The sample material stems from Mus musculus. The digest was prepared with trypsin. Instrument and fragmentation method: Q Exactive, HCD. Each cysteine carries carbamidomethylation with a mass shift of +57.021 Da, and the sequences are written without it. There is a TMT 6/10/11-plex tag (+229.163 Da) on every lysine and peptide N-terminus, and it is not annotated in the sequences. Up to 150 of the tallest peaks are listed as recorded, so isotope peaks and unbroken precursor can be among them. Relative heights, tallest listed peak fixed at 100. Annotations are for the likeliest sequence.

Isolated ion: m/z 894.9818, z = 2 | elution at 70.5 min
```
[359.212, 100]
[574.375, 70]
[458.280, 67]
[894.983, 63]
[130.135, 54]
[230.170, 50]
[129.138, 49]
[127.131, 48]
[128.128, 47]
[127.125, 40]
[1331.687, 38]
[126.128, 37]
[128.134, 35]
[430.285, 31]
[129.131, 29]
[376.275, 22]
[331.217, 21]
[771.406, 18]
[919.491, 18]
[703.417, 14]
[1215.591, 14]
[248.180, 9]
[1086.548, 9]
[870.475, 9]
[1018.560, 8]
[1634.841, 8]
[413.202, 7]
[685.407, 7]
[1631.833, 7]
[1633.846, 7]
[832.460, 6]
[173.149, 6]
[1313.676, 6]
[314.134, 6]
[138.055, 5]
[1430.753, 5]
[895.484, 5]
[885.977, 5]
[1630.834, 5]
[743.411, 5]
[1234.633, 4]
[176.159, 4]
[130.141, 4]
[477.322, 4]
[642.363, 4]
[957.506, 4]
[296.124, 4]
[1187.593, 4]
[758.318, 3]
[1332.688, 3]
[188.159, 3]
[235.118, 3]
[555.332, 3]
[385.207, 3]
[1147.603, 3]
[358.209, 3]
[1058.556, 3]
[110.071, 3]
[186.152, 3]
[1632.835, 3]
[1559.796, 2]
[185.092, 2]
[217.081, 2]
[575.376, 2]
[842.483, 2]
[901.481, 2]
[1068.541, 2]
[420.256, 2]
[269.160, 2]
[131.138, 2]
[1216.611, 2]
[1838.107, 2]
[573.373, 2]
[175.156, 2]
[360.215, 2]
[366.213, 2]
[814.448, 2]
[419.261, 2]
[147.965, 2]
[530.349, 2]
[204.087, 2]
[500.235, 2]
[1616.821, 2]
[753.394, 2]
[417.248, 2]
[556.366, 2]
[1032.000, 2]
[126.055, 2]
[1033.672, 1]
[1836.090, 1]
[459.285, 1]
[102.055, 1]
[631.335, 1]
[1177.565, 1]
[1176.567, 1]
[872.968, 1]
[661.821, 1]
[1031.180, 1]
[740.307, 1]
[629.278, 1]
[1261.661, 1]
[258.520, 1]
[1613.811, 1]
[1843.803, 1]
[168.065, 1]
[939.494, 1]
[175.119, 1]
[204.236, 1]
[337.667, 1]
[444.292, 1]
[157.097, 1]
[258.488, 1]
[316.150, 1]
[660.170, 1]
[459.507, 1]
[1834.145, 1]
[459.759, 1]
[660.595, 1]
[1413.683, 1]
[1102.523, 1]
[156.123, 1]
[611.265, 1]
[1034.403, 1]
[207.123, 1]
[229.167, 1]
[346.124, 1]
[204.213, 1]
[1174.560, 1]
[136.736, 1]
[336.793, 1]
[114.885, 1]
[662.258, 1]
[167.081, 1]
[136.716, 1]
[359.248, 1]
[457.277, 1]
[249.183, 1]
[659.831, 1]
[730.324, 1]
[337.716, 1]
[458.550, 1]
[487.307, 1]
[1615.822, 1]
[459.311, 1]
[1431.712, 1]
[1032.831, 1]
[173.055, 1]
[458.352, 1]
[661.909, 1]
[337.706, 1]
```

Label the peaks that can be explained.
376.275	y1 +K
477.322	y2 +T
574.375	y3 +P
703.417	y4 +E
832.460	y5 +E
919.491	y6 +S
1018.560	y7 +V
1147.603	y8 +E
1234.633	y9 +S
1331.687	y10 +P
1430.753	y11 +V
359.212	b1 +E
458.280	b2 +V
555.332	b3 +P
642.363	b4 +S
771.406	b5 +E
870.475	b6 +V
957.506	b7 +S
1086.548	b8 +E
1215.591	b9 +E
1413.683	b11 +PT
359.248	y1-NH3
459.311	y2-H2O
556.366	y3-H2O
685.407	y4-H2O
814.448	y5-H2O
901.481	y6-H2O
1313.676	y10-H2O
753.394	b5-H2O
939.494	b7-H2O
1068.541	b8-H2O
331.217	a1
430.285	a2
743.411	a5
842.483	a6
1058.556	a8
1187.593	a9
885.977	precursor-H2O++
894.983	precursor++
157.097	int(PS-CO)
167.081	int(PS-H2O)
185.092	int(PS)
217.081	int(SE)
296.124	int(PSE-H2O)
314.134	int(PSE)
316.150	int(SEV)
346.124	int(SEE)
413.202	int(VPSE)
500.235	int(PSEVS)
629.278	int(PSEVSE)
102.055	E immonium
230.170	tag ion
126.128	tag reporter
127.125	tag reporter
127.131	tag reporter
128.128	tag reporter
128.134	tag reporter
129.131	tag reporter
129.138	tag reporter
130.135	tag reporter
130.141	tag reporter
131.138	tag reporter
360.215	b1 isotope
459.285	b2 isotope
575.376	y3 isotope
895.484	precursor++ isotope
1332.688	y10 isotope

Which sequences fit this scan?
EVPSEVSEEPTK (prob. 99%)

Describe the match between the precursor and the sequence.
Using the theoretical m/z of 894.9852, one obtains an error of -3.8 ppm.

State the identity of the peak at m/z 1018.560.
Assignment for m/z 1018.560: y7, i.e. the last 7 residues (VSEEPTK), charge 1+.